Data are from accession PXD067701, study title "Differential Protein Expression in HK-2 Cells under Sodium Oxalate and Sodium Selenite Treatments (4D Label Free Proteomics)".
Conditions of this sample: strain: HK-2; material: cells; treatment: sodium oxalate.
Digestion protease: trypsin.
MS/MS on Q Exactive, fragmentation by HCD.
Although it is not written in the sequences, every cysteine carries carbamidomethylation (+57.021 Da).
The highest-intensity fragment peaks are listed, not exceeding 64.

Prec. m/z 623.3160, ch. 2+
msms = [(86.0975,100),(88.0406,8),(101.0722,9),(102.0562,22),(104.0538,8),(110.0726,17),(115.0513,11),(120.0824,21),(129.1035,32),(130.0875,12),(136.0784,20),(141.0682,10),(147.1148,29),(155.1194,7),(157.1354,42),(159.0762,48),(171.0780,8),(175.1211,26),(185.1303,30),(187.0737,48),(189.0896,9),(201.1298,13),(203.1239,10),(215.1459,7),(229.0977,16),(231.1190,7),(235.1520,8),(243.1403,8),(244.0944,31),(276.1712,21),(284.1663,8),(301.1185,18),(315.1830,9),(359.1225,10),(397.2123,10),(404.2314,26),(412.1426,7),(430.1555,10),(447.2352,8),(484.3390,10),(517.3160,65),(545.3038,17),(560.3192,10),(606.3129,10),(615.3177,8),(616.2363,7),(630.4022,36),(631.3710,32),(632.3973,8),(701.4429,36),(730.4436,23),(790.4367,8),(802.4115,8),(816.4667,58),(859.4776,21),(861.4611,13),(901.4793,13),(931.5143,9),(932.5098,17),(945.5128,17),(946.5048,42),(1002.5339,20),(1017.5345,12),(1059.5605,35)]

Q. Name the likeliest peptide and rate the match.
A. DAGGEDAILQTR (confident)

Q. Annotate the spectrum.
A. 86.0975 imm(L/I); 517.3160 y4; 816.4667 y7; 159.0762 a2; 187.0737 b2; 157.1354 internal-AI-CO; 701.4429 y6; 630.4022 y5; 1059.5605 y10; 244.0944 b3; 185.1303 internal-AI; 404.2314 y3; 175.1211 y1; 102.0562 imm(E); 276.1712 y2; 1002.5339 y9; 301.1185 b4; 945.5128 y8; 115.0513 internal-GG; 359.1225 internal-GGED; 101.0722 imm(Q); 88.0406 a1

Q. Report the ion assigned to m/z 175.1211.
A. m/z 175.1211 represents y1, namely the last residue (R), charge 1+.